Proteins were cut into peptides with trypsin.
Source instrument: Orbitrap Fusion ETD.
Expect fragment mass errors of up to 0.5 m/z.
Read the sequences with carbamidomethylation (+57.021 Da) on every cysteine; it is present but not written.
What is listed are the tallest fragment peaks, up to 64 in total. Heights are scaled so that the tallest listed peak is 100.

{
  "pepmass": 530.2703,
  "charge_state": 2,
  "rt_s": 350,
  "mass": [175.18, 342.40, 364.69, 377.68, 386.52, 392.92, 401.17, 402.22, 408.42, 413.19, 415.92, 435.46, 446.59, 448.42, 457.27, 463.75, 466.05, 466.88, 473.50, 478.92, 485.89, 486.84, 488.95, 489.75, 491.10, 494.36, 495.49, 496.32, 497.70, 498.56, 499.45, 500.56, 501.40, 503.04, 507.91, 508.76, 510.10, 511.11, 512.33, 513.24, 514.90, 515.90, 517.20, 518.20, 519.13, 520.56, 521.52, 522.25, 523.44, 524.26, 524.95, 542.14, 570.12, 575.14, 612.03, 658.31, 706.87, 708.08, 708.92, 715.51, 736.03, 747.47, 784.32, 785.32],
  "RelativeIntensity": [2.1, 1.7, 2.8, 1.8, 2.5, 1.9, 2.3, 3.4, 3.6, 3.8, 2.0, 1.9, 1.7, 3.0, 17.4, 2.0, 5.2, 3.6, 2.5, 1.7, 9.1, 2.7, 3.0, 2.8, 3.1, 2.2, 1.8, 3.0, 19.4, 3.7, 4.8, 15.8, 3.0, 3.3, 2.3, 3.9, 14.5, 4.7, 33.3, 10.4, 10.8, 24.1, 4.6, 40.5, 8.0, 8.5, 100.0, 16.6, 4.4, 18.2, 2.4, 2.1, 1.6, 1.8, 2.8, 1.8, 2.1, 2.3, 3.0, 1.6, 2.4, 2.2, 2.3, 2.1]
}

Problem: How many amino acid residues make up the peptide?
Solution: 8 residues.

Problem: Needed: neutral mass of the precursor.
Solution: In daltons, 1058.526, from (m/z − 1.00728) × 2.

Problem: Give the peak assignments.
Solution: {"y1": 175.18, "y3": 413.19, "y7-H2O^2": 457.27, "b4": 518.20, "b4 M+1": 519.13, "precursor-H2O^2": 521.52, "precursor-NH3^2": 522.25, "y4-H2O": 524.26, "y4": 542.14}

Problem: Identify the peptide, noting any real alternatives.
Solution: QFNKEHTR
Probability correct: 95%